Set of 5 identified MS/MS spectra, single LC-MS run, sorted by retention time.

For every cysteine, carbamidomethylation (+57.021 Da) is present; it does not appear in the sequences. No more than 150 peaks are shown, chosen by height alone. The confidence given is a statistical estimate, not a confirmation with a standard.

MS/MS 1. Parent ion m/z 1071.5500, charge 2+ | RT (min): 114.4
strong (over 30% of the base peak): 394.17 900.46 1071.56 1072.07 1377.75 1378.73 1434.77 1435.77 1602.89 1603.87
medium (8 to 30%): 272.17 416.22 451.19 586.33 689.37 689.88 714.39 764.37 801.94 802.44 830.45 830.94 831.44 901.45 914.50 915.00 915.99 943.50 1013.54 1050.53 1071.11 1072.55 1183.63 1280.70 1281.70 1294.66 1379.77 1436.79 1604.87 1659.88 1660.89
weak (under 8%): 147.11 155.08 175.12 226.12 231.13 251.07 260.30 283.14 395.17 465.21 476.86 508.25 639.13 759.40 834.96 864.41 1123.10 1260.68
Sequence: GAQ(deam)GPAGPAGPPGLIGEQGISGPR (confidence 0.85); or GAQGPAGPAGPPGLIGEQGISGPR picked at isotope +1 (confidence 0.10)
Modifications: deamidation on Q3
Explained intensity: 62%
Protein: Collagen alpha-3(VI) chain (COL6A3, P12111)
Ions assigned, assuming the first: 1377.75 (y14+) | 1434.77 (y15+) | 1435.77 (y15+ isotope) | 1602.89 (y17+) | 900.46 (y9+) | 394.17 (b5-H2O+) | 914.50 (y20++) | 689.37 (y14++) | 1660.89 (y18+ isotope) | 1013.54 (y10+) | 1280.70 (y13+) | 1659.88 (y18+) | 915.00 (y20++ isotope) | 1281.70 (y13+ isotope) | 830.94 (y18++ isotope) | 689.88 (y14++ isotope) | 830.45 (y18++) | 416.22 (y4+) | 1183.63 (y12+) | 801.94 (y17++) | 586.33 (y6+) | 901.45 (y9+ isotope) | 802.44 (y17++ isotope) | 272.17 (y2+) | 714.39 (y7+) | 831.44 (y18++ 2nd isotope) | 155.08 (int GP) | 226.12 (int GPA) | 283.14 (int GPAG) | 175.12 (y1+) | 465.21 (b6-H2O+) | 395.17 (b5-H2O+ isotope)

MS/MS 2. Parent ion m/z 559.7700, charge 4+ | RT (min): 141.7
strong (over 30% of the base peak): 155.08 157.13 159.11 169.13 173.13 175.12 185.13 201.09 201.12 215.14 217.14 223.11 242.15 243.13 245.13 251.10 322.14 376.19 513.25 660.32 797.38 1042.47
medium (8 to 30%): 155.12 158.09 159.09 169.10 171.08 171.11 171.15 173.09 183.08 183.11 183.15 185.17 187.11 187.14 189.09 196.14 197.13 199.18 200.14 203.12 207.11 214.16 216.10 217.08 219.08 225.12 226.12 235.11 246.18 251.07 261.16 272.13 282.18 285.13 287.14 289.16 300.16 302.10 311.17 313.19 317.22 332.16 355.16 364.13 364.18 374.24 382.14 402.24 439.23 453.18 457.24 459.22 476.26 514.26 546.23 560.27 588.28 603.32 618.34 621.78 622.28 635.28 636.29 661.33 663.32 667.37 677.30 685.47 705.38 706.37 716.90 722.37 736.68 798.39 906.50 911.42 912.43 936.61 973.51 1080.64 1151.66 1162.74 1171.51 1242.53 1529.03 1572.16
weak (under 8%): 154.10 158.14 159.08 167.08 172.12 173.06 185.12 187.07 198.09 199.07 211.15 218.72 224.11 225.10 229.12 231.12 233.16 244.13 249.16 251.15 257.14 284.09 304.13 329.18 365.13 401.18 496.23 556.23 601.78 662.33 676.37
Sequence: VSIMSYALQAEMNHFHSNR picked at isotope +1 (confidence 0.90)
Modifications: none
Explained intensity: 32%
Protein: Sorting nexin-9 (SNX9, Q9Y5X1)
Ions assigned: 513.25 (y4+) | 660.32 (y5+) | 175.12 (y1+) | 376.19 (y3+) | 797.38 (y6+) | 322.14 (int SYA) | 159.11 (a2+) | 1042.47 (y8+) | 661.33 (y5+ isotope) | 282.18 (b3-H2O+) | 911.42 (y7+) | 514.26 (y4+ isotope) | 677.30 (y11-NH3++) | 621.78 (y10++) | 187.11 (b2+) | 313.19 (int ALQ) | 1242.53 (y10+) | 1171.51 (y9+) | 332.16 (int SIM) | 453.18 (int MSYA) | 382.14 (int MSY) | 622.28 (y10++ isotope) | 364.13 (int MSY-H2O) | 289.16 (y2+) | 169.10 (b2-H2O+) | 663.32 (b6-H2O+) | 158.09 (y1-NH3+) | 272.13 (y2-NH3+) | 662.33 (y5+ 2nd isotope) | 304.13 (int SYA-H2O) | 496.23 (y4-NH3+)

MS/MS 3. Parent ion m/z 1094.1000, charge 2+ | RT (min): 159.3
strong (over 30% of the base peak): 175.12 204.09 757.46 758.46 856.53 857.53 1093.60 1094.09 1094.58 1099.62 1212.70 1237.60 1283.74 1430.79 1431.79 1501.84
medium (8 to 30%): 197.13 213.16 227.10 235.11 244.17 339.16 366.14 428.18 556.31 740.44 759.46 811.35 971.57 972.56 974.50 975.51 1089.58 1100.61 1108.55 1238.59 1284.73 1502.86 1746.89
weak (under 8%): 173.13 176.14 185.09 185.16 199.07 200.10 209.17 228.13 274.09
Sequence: IKAQDEAFALQDVPLSSVVR picked at isotope +1 (confidence 0.90)
Modifications: none
Explained intensity: 59%
Protein: Large ribosomal subunit protein uL11m (MRPL11, Q9Y3B7)
Ions assigned: 757.46 (y7+) | 1093.60 (precursor++) | 1430.79 (y13+) | 1212.70 (y11+) | 856.53 (y8+) | 1283.74 (y12+) | 1099.62 (y10+) | 1501.84 (y14+) | 1431.79 (y13+ isotope) | 857.53 (y8+ isotope) | 175.12 (y1+) | 971.57 (y9+) | 974.50 (b9+) | 1284.73 (y12+ isotope) | 556.31 (b5+) | 975.51 (b9+ isotope) | 740.44 (y7-NH3+) | 197.13 (int VP) | 200.10 (int AQ)

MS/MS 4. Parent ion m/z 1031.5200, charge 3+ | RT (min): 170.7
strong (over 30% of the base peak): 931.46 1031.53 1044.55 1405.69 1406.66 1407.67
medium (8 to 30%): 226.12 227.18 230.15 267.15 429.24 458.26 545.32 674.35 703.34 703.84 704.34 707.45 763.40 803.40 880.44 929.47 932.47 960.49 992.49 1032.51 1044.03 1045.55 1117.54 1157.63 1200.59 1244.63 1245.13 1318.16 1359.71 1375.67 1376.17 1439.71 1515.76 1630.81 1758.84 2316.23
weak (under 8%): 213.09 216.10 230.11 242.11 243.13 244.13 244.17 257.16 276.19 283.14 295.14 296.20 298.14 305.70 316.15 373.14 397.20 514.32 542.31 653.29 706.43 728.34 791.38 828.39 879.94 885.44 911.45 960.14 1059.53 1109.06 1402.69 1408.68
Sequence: LTKDFSALESQ(deam)LQDTQELLQEENRQK (confidence 0.95)
Modifications: deamidation on Q11
Explained intensity: 44%
Protein: Myosin-9 (MYH9, P35579)
Ions assigned: 1031.53 (precursor+++) | 1044.55 (y8+) | 931.46 (y7+) | 803.40 (y6+) | 674.35 (y5+) | 1045.55 (y8+ isotope) | 545.32 (y4+) | 1157.63 (y9+) | 458.26 (b4+) | 1318.16 (y22++) | 1376.17 (y23++ isotope) | 1244.63 (y21++) | 1245.13 (y21++ isotope) | 932.47 (y7+ isotope) | 1439.71 (y24++) | 1375.67 (y23++) | 1515.76 (y12+) | 1758.84 (y14+) | 992.49 (y16-NH3++) | 763.40 (b7+) | 880.44 (y14++ isotope) | 1630.81 (y13+) | 879.94 (y14++) | 1109.06 (y18++) | 257.16 (y2-H2O+) | 373.14 (int EEN)

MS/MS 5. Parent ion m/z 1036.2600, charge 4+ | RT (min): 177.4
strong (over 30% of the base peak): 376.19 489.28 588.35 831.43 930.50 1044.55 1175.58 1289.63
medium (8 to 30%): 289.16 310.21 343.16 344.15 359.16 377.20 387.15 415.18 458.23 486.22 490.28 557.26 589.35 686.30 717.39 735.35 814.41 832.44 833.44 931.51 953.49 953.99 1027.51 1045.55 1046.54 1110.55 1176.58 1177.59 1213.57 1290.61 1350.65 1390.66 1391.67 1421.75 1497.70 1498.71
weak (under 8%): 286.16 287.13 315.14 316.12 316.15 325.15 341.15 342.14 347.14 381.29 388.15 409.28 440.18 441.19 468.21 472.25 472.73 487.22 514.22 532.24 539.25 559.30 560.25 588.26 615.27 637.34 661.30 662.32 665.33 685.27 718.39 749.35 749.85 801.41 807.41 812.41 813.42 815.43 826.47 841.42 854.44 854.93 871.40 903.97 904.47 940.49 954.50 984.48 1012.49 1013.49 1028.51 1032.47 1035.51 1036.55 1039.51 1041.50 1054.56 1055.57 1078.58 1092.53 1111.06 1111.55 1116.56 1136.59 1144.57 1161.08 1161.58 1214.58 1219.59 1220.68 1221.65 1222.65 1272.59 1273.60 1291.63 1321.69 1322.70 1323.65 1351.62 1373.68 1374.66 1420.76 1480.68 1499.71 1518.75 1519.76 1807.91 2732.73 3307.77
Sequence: AADEVAEGKLNDHFPLVVWQTGSGTQTNMNVNEVISNR picked at isotope +1 (confidence 0.90)
Modifications: none
Explained intensity: 77%
Protein: Fumarate hydratase, mitochondrial (FH, P07954)
Ions assigned: 831.43 (y7+) | 376.19 (y3+) | 489.28 (y4+) | 1044.55 (y9+) | 588.35 (y5+) | 930.50 (y8+) | 1289.63 (y11+) | 1175.58 (y10+) | 1045.55 (y9+ isotope) | 832.44 (y7+ isotope) | 387.15 (b4+) | 1497.70 (b14+) | 1390.66 (y12+) | 486.22 (b5+) | 1391.67 (y12+ isotope) | 717.39 (y6+) | 1176.58 (y10+ isotope) | 310.21 (int PLV) | 557.26 (b6+) | 1498.71 (b14+ isotope) | 1046.54 (y9+ 2nd isotope) | 953.49 (b18++) | 931.51 (y8+ isotope) | 953.99 (b18++ isotope) | 377.20 (y3+ isotope) | 490.28 (y4+ isotope) | 686.30 (b7+) | 814.41 (y7-NH3+) | 289.16 (y2+) | 344.15 (int DEV) | 1027.51 (y9-NH3+) | 1213.57 (b12+) | 458.23 (a5+) | 1177.59 (y10+ 2nd isotope) | 343.16 (int LND) | 833.44 (y7+ 2nd isotope) | 589.35 (y5+ isotope) | 415.18 (int ADEV) | 1110.55 (b20++) | 954.50 (b18++ 2nd isotope) | 813.42 (y7-H2O+) | 1519.76 (y13+ isotope) | 749.85 (b14++ isotope) | 1518.75 (y13+) | 409.28 (int PLVV) | 468.21 (b5-H2O+) | 1214.58 (b12+ isotope) | 1499.71 (b14+ 2nd isotope) | 1028.51 (y9-NH3+ isotope) | 316.12 (int ADE) | 1480.68 (b14-NH3+) | 315.14 (int WQ) | 1161.58 (b21++ isotope) | 749.35 (b14++) | 718.39 (y6+ isotope) | 1161.08 (b21++) | 472.25 (y4-NH3+) | 841.42 (b24+++) | 1111.06 (b20++ isotope) | 388.15 (b4+ isotope) | 487.22 (b5+ isotope) | 286.16 (int VW) | 287.13 (int QTG)

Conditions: Sample origin: Homo sapiens. Recorded for this sample: material: colon mucosa biopsy (sigmoid); clinical group: ulcerative colitis (non-inflamed tissue); method: nanoLC C18, Q Exactive Plus, positive DDA, label-free. The protein sample was treated with trypsin for digestion. Peptide fragmentation: HCD.